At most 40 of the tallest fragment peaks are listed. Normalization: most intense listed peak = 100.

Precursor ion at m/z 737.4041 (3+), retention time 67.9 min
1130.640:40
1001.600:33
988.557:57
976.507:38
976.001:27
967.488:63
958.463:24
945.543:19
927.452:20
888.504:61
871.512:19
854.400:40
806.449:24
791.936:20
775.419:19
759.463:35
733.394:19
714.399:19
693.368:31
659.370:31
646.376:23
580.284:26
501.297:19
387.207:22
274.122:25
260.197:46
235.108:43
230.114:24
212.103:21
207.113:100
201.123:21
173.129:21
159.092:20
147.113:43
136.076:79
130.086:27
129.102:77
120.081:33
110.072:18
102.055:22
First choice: AYSFKEQIIELELKEEIK
Assignment confidence: 99%
Modified residues: none
Error: +1.0 ppm
Explained intensity: 73%
Backbone bonds with an ion: 11 of 17
From protein: Stalled ribosome sensor GCN1 (GCN1, Q92616)
Position in protein: 798-815
Protein's organism: Homo sapiens
Measured neutral mass: 2209.190 Da
Order not fixed by the main ion series: A1-Y2, S3-F4, K5-Q7, K14-E16
Identified fragments:
- y1, 147.113
- y2, 260.197
- y5, 646.376
- y6, 759.463
- y7, 888.504
- y8, 1001.600
- y8++, 501.297
- y9, 1130.640
- y14++, 871.512
- y16++, 988.557
- y16+++, 659.370
- b2, 235.108
- b7, 854.400
- b8, 967.488
- b16++, 976.001
- y1-H2O, 129.102
- y1-NH3, 130.086
- b5-NH3, 580.284
- a2, 207.113
- imm(E), 102.055
- imm(F), 120.081
- imm(Y), 136.076
- b16++ M+1, 976.507

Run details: The sample comes from Homo sapiens. enzyme=trypsin. MS/MS fragmentation: HCD.